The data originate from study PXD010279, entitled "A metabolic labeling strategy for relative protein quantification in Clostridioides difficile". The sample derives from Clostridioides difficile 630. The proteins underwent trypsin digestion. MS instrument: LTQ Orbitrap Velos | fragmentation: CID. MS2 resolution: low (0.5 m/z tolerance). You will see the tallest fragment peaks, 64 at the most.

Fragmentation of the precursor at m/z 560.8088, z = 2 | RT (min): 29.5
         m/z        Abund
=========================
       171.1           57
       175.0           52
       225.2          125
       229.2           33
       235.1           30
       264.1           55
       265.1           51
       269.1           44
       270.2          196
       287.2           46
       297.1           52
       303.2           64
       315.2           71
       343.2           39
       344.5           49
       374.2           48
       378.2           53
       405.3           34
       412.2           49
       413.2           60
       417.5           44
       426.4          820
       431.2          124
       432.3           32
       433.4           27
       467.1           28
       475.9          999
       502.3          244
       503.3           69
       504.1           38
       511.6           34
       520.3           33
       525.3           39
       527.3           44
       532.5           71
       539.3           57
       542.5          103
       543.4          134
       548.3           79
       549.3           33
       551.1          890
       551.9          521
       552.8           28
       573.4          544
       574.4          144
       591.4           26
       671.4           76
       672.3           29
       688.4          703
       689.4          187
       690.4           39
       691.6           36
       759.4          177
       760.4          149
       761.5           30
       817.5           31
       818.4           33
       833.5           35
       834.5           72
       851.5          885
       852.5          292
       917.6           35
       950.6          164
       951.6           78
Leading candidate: GLVYDAAQKR
Confidence in the match: confident, 99%
Elemental formula: C49H81N15O15
Calculated monoisotopic mass: 1119.6037 Da
Explained intensity: 64%
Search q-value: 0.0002
Neutral mass: 1119.603 Da
Order taken from the database: G1-L2, K9-R10
Fragment matches: b2 (171.1) | b3 (270.2) | y5++ (287.2) | y2 (303.2) | a4 (405.3) | y7++ (426.4) | y3 (431.2) | y3 13C (432.3) | y8++ (475.9) | y4 (502.3) | y4 13C (503.3) | a5 (520.3) | b5 (548.3) | b5 13C (549.3) | y5 (573.4) | y5 13C (574.4) | a6 (591.4) | y6-NH3 (671.4) | y6 (688.4) | y6 13C (689.4) | b8 (818.4) | y7-H2O (833.5) | y7-NH3 (834.5) | y7 (851.5) | y7 13C (852.5) | y8 (950.6) | y8 13C (951.6)